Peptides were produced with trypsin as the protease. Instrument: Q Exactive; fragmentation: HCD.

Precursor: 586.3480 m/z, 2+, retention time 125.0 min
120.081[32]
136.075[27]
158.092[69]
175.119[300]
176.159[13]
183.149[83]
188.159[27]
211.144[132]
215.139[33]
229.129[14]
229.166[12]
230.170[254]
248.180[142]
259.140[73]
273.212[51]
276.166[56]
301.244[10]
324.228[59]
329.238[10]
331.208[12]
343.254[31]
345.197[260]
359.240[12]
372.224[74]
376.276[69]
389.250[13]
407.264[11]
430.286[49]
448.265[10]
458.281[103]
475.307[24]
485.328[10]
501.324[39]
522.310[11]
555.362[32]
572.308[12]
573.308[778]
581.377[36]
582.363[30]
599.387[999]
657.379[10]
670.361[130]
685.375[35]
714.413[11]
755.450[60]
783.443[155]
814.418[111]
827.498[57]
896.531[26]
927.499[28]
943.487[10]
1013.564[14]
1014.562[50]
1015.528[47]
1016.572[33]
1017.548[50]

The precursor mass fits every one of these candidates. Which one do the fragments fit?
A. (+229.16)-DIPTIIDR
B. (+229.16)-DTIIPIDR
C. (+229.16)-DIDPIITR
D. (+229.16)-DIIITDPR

C, which is (+229.16)-DIDPIITR. Matched b and y ions per candidate: 5 for A, 3 for B, 12 for C and 5 for D.

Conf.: secure
Explained peaks: y1-17 at 158.092; y1 at 175.119; int(PI-28) at 183.149; int(PI) at 211.144; int(IT) at 215.139; intact tag at 230.170; y2-17 at 259.140; y2 at 276.166; int(PII) at 324.228; b1 at 345.197; y3-17 at 372.224; y3 at 389.250; a2 at 430.286; b2 at 458.281; b3 at 573.308; y5-18 at 581.377; y5-17 at 582.363; y5 at 599.387; b4 at 670.361; y6 at 714.413; a5 at 755.450; b5 at 783.443; y7 at 827.498; b6 at 896.531